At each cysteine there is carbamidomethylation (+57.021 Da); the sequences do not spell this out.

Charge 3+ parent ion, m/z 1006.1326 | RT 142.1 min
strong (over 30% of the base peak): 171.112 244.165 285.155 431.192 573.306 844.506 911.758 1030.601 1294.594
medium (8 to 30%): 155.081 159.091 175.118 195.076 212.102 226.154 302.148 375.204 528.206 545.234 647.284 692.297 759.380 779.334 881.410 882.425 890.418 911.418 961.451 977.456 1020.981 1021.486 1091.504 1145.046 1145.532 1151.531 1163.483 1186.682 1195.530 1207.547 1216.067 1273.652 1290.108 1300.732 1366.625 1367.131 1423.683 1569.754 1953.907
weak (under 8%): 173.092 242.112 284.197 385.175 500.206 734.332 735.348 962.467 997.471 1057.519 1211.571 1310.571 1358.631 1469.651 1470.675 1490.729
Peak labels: 155.081: int. PG, 159.091: imm. W, 171.112: b(2), 212.102: int. NP, 226.154: y(2)-H2O, 244.165: y(2), 285.155: b(3), 302.148: int. PGF, 375.204: y(3), 431.192: int. PGFE, 545.234: int. PGFEN, 573.306: y(5), 692.297: int. PGFENF, 759.380: y(6), 881.410: b(17)-H2O 2+, 890.418: y(7), 911.418: y(24) 3+, 911.758: y(24) 3+ isotope, 961.451: y(8), 977.456: y(17) 2+, 1020.981: y(18) 2+, 1021.486: y(18) 2+ isotope, 1151.531: y(20) 2+, 1207.547: y(21)-NH3 2+, 1216.067: y(21) 2+, 1294.594: y(11), 1366.625: y(24) 2+, 1367.131: y(24) 2+ isotope, 1569.754: y(13), 1953.907: y(17)
Best match: AVNPGFENFSPSEAFKGFEAMWPTMPK - 90%
Molecular formula: C140H198N32O39S2
Monoisotopic mass: 3015.3935 Da
Matched intensity: 67%
Backbone bonds with an ion: 14 of 26
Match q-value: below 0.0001
Protein match: 4-carboxymuconolactone decarboxylase, putative (SPO2768, Q5LPT1)
Taxon: Ruegeria pomeroyi

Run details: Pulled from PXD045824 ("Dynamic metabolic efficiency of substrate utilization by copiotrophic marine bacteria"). Species in the dataset: Alteromonas macleodii and Ruegeria pomeroyi DSS-3. The sample: strain: DSS-3; material: cells; medium: glucose + acetate. The protein sample was treated with trypsin for digestion. Acquired on Orbitrap Fusion.